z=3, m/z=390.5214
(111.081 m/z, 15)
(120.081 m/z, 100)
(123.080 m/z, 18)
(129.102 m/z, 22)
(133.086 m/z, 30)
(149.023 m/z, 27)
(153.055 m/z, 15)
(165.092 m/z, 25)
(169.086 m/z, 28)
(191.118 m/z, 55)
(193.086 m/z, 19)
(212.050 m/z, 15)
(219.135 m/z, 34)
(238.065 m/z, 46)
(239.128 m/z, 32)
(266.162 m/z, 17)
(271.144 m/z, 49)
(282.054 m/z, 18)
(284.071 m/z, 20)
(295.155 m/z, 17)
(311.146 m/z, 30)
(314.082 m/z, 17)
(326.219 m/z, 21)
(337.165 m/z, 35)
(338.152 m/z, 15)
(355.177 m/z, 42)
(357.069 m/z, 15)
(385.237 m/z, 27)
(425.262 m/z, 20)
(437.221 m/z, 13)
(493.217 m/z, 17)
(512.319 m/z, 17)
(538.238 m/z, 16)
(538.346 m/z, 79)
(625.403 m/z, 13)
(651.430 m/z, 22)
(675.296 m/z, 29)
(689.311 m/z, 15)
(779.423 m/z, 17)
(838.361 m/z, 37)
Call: IAFYHKMEM
Confidence: secure
Molecular formula: C54H80N12O13S2; Calculated monoisotopic mass: 1168.5409 Da; Matched intensity: 20%; Cleavages seen: 4 of 8; Protein match: Sodium/hydrogen exchanger 1 (SLC9A1, P19634); Taxon: Homo sapiens; Precursor neutral mass: 1168.542 Da; Stretches of unproven order: I1-A2, K6-M9
What each peak is:
120.081  Imm-F
338.152  y5²⁺
493.217  y7²⁺
538.238  y4
675.296  y5
838.361  y6

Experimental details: Taxon: Homo sapiens. Experimental condition: material: primary tumor tissue (colon); clinical group: gastrointestinal stromal tumor; extract: HLA class I peptides (W6/32 immunoprecipitation). Enzyme: none (no digestion step). Tandem mass spectra were obtained on Orbitrap Ascend.